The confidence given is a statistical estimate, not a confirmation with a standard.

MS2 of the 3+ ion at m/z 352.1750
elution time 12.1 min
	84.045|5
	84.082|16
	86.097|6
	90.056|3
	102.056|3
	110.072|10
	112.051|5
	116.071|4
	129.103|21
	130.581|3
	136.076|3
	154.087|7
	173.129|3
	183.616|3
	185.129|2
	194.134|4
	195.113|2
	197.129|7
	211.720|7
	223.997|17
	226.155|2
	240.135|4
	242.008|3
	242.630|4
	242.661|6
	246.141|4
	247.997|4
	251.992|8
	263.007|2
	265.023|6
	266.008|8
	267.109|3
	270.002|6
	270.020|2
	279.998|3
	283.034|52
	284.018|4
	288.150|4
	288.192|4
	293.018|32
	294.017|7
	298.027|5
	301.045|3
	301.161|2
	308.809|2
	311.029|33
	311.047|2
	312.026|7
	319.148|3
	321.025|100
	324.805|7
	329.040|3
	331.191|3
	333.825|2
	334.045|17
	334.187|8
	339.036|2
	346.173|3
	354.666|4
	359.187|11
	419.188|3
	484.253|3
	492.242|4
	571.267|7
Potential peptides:
- RMAPDHEKA (0.90)
Elemental formula: C43H71N15O14S
Theoretical neutral mass: 1053.5026 Da
Error: +0.6 ppm
Matched intensity: 15%
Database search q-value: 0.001
Protein match: DnaJ homolog subfamily C member 7 (DNAJC7, Q99615)
Residues: 238-246
Observed mass: 1053.503 Da
Order not fixed by the main ion series: R1-M2, P4-D5
Labelled peaks: 90.056 [y1]; 484.253 [y4]; 242.630 [y4^2+]; 288.150 [b2]; 359.187 [b3]; 571.267 [b5]; 354.666 [b6^2+]; 419.188 [b7^2+]; 331.191 [a3]; 346.173 [p-H2O^3+]; 84.045 [immonium E-H2O]; 84.082 [immonium K-NH3]; 102.056 [immonium E]; 110.072 [immonium H]

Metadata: The sample was obtained from Homo sapiens. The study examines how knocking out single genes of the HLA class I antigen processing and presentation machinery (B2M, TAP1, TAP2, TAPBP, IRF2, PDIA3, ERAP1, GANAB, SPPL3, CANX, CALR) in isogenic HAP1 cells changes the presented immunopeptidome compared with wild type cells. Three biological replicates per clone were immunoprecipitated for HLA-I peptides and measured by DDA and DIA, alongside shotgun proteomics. Recorded for this sample: strain: HAP1; material: cultured cells; extract: HLA class I immunopeptides (W6/32 immunoprecipitation). The experiment did not involve protease digestion of the sample. Fragmentation was carried out by HCD, with Q Exactive HF as the instrument.